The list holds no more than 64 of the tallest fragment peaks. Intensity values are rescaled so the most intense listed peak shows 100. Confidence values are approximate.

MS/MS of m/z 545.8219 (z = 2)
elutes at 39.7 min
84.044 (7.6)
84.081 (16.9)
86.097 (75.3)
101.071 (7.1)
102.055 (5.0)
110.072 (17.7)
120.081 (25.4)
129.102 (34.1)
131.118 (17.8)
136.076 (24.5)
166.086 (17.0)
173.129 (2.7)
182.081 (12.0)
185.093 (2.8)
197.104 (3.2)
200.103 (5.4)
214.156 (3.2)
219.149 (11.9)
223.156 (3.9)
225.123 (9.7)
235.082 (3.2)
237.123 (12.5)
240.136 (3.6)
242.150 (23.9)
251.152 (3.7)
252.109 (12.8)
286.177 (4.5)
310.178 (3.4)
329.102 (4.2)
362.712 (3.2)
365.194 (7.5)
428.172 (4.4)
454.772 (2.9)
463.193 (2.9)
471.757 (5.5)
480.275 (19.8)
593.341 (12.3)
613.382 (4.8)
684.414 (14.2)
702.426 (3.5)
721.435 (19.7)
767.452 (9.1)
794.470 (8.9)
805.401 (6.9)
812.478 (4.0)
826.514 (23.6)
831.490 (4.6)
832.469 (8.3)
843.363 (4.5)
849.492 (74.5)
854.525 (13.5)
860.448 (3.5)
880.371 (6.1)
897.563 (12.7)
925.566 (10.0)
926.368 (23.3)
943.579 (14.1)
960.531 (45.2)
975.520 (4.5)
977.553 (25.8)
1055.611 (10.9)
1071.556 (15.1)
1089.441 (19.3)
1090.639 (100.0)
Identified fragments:
  166.086 y1 +F
  237.123 y2 +A
  593.341 y5 +RTV
  721.435 y6 +K
  849.492 y7 +Q
  977.553 y8 +Q
  242.150 b2 +IQ
  854.525 b7
  831.490 y7-18
  832.469 y7-17
  960.531 y8-17
  480.275 y8-18^2
  225.123 b2-17
  454.772 b8-17^2
  214.156 a2
  1090.639 prec
  84.044 immonium Q-17
  84.081 immonium K-17
  86.097 immonium L/I
  101.071 immonium Q
  120.081 immonium F
Sequence: IQQKRTVAF
Certainty: 99%
Modifications: none
Formula: C49H83N15O13
Calculated monoisotopic mass: 1089.6295 Da
Precursor mass error: -0.2 ppm
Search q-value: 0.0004
Neutral mass: 1089.629 Da
Residues the ladder does not order: R5-V7

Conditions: The sample originates from Homo sapiens. The sample: extract: MHC class I immunoprecipitated peptides. Digestion protocol: none (no protease). Instrument = orbitrap.